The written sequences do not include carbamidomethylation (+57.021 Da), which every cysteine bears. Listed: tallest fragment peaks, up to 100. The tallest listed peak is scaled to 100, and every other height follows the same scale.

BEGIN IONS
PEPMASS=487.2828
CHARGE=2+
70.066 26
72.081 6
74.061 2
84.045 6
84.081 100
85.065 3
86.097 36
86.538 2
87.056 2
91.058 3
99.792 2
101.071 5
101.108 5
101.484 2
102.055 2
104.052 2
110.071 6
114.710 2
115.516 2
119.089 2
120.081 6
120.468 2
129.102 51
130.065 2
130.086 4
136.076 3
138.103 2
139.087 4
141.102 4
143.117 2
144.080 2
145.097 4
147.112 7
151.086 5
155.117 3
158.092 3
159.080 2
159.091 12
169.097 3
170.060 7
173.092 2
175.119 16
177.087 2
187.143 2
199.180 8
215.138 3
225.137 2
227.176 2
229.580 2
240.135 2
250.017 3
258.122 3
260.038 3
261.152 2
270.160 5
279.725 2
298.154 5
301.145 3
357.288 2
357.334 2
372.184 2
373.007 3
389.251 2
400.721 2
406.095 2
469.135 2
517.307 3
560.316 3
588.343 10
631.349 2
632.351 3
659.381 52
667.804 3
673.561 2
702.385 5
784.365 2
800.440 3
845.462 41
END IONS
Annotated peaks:
imm(T) 74.06
imm(Q-NH3) 84.05
imm(K-NH3) 84.08
imm(L/I) 86.10
imm(Q) 101.07
a1 101.11
y1-NH3 158.09
imm(W) 159.09
y1 175.12
b2-NH3 298.15
internal AAQT 372.18
y3 389.25
y4 517.31
y5 588.34
y6 659.38
y7 845.46
Possible peptides:
1. KWAAQTIR | firm
Theoretical neutral mass: 972.5505 Da
Precursor error: +0.6 ppm
Share of listed intensity explained: 54%
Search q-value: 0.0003
Protein: Unconventional myosin-Ic (Myo1c, Q63355)
Residues: 762-769
Species: Rattus norvegicus
Observed mass: 972.551 Da

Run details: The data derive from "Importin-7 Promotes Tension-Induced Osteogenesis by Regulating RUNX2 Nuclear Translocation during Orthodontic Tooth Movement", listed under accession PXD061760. The sample was obtained from Rattus norvegicus. Digest: trypsin. For these measurements the instrument was Q Exactive. Where isotope peaks gave a fragment's charge, it was converted to its singly charged m/z.